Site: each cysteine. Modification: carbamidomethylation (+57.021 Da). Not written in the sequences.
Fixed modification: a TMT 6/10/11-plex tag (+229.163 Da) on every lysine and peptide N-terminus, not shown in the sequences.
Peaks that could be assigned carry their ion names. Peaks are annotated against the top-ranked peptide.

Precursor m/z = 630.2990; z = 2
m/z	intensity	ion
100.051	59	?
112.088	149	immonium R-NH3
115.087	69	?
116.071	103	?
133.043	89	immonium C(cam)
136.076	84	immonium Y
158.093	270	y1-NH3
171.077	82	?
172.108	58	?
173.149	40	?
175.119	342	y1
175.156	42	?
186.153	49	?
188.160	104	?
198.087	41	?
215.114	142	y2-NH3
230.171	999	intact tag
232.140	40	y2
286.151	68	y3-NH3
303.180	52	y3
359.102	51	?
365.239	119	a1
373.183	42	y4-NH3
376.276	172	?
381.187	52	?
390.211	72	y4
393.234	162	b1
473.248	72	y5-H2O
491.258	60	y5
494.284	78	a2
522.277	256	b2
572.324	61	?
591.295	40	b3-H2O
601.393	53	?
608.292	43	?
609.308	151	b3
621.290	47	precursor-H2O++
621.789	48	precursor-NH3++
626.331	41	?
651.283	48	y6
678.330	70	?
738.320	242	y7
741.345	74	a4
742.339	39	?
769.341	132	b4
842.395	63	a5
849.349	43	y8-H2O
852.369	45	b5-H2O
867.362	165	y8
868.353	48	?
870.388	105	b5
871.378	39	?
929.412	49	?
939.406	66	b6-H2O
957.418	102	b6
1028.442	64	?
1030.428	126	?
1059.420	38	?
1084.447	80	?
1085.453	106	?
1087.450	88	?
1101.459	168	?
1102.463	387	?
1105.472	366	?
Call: YESCTSAGR (confidence 99%)
Molecular formula: C48[13C]4H83N14[15N]O19S
Calculated monoisotopic mass: 1258.5815 Da
Precursor mass error: +1.6 ppm
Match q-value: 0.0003
Source protein: 72 kDa type IV collagenase (MMP2, P08253)
Protein positions: 360-368
Organism: Homo sapiens
Measured neutral mass: 1258.583 Da
Order taken from the database: none

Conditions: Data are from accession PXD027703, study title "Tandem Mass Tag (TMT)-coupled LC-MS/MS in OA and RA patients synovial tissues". The material is from Homo sapiens. Experimental condition: run type: fraction series; material: synovial tissue; mixed groups: rheumatoid arthritis pools and osteoarthritis pools; extract: high pH reversed-phase peptide fraction. Proteins were proteolysed with trypsin. Spectra were recorded on Q Exactive using HCD fragmentation.